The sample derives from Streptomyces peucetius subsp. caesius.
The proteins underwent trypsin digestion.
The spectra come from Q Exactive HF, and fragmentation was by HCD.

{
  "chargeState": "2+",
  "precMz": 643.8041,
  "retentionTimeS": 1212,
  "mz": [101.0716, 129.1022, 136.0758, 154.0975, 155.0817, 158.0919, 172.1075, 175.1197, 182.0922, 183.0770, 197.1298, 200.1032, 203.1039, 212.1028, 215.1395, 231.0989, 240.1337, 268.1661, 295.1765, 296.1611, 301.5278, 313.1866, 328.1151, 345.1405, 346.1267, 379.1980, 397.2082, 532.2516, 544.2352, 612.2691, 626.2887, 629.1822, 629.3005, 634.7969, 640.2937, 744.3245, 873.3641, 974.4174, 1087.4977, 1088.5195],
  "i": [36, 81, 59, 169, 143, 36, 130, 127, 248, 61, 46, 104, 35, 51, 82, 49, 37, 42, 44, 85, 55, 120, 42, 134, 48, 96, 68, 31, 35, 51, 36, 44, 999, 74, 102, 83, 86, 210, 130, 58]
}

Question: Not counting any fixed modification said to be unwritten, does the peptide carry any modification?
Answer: No, there is none to report.

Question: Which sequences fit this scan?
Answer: QALTEDPNNER, 99%

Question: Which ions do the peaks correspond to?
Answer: 175.1197 is y1, 532.2516 is y4, 629.3005 is y5, 744.3245 is y6, 873.3641 is y7, 974.4174 is y8, 1087.4977 is y9, 200.1032 is b2, 313.1866 is b3, 158.0919 is y1-NH3, 612.2691 is y5-NH3, 182.0922 is b2-H2O, 183.0770 is b2-NH3, 295.1765 is b3-H2O, 296.1611 is b3-NH3, 397.2082 is b4-NH3, 640.2937 is b6-H2O, 101.0716 is a1, 172.1075 is a2, 634.7969 is precursor-H2O++, 197.1298 is internal-LT-H2O, 203.1039 is internal-TE-CO, 212.1028 is internal-PN, 215.1395 is internal-LT, 231.0989 is internal-TE, 328.1151 is internal-TED-H2O, 346.1267 is internal-TED